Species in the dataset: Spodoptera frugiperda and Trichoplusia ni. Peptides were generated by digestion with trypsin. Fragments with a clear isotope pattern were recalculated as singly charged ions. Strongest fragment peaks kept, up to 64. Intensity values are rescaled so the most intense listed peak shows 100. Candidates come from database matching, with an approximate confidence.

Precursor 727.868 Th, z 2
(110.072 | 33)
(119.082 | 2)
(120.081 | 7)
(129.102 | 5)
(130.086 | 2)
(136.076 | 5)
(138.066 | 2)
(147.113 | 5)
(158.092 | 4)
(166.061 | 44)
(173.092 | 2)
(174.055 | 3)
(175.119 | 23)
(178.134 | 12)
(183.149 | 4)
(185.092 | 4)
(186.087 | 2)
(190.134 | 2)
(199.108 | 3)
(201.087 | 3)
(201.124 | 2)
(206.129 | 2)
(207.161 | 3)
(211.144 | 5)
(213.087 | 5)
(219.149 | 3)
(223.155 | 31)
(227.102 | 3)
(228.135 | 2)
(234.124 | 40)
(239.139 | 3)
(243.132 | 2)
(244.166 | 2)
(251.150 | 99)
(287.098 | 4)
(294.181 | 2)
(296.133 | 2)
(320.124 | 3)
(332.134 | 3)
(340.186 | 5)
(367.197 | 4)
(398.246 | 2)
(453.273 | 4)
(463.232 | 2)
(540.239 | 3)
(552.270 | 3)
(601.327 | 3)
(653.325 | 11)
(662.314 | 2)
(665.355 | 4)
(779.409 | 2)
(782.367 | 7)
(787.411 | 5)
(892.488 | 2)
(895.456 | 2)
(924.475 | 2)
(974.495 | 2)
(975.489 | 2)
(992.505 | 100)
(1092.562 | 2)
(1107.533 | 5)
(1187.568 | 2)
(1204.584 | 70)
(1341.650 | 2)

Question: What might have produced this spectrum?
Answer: LHPDPLELYSDR
P(correct): 99%

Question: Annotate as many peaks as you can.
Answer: y8 at 992.505; b2 at 251.150; y10 at 1204.584; immonium H at 110.072; a2 at 223.155; y1 at 175.119; y5 at 653.325; y6 at 782.367; int(PD) at 213.087; int(PL) at 211.144; int(PLE) at 340.186; immonium Y at 136.076; y9 at 1107.533; int(PL-CO) at 183.149; int(PD-CO) at 185.092; y1-NH3 at 158.092; int(PLEL) at 453.273; int(PDPLEL) at 665.355; y4 at 540.239; int(PDPLE) at 552.270; y7 at 895.456; y10-NH3 at 1187.568; y11 at 1341.650; y11-H2O 2+ at 662.314; int(LE) at 243.132; b4 at 463.232; y8-H2O at 974.495

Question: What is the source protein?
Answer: Piwi-like protein Siwi (LOC118265711, A0A2H1VJ96, Spodoptera frugiperda), residues 205 to 216 (other genes whose proteins hold it: 1).

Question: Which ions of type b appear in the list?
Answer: b2 and b4.

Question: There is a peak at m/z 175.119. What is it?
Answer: The peak at m/z 175.119 belongs to y1, i.e. the last residue (R), charge 1+.